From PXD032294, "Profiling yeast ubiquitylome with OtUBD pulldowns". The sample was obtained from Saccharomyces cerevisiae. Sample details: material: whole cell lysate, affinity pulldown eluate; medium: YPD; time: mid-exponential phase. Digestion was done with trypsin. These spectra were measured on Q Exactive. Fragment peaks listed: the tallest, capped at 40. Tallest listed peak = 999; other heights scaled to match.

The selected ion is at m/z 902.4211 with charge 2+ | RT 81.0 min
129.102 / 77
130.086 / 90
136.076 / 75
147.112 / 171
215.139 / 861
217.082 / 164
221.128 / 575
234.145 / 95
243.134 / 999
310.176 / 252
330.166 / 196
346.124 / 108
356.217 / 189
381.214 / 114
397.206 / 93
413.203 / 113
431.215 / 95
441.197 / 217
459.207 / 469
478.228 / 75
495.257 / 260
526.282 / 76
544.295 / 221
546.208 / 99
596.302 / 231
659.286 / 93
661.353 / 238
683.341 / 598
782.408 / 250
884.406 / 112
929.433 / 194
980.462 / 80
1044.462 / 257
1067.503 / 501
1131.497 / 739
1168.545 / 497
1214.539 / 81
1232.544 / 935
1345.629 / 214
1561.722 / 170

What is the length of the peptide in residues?
Number of residues: 16.

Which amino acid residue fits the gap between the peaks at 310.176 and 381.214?
It works out to 71.038, which fits alanine (A) (residue mass 71.037).

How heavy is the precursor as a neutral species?
That works out to 1802.828 Da: (m/z − 1.00728) × 2.

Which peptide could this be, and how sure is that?
* LETDLTSDM[Oxidation]VSTNAYK, 99%

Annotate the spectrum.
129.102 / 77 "y(1)-H2O"
130.086 / 90 "y(1)-NH3"
136.076 / 75 "imm(Y)"
147.112 / 171 "y(1)"
215.139 / 861 "a(2)"
217.082 / 164 "internal-TD"
221.128 / 575 "?"
234.145 / 95 "?"
243.134 / 999 "b(2)"
310.176 / 252 "y(2)"
330.166 / 196 "internal-TDL"
346.124 / 108 "internal-ETD"
356.217 / 189 "?"
381.214 / 114 "y(3)"
397.206 / 93 "?"
413.203 / 113 "?"
431.215 / 95 "a(4)"
441.197 / 217 "b(4)-H2O"
459.207 / 469 "b(4)"
478.228 / 75 "y(4)-NH3"
495.257 / 260 "y(4)"
526.282 / 76 "?"
544.295 / 221 "?"
546.208 / 99 "?"
596.302 / 231 "y(5)"
659.286 / 93 "?"
661.353 / 238 "?"
683.341 / 598 "y(6)"
782.408 / 250 "y(7)"
884.406 / 112 "?"
929.433 / 194 "y(8)"
980.462 / 80 "y(9)-CH4SO"
1044.462 / 257 "y(9)"
1067.503 / 501 "y(10)-CH4SO"
1131.497 / 739 "y(10)"
1168.545 / 497 "y(11)-CH4SO"
1214.539 / 81 "y(11)-H2O"
1232.544 / 935 "y(11)"
1345.629 / 214 "y(12)"
1561.722 / 170 "y(14)"

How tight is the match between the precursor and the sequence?
Error +1.8 ppm vs. calculated m/z 902.4195.

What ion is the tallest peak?
Ion: b(2). m/z: 243.134. Corresponds to the first 2 residues (LE), charge 1+.

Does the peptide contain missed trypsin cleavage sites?
There are none.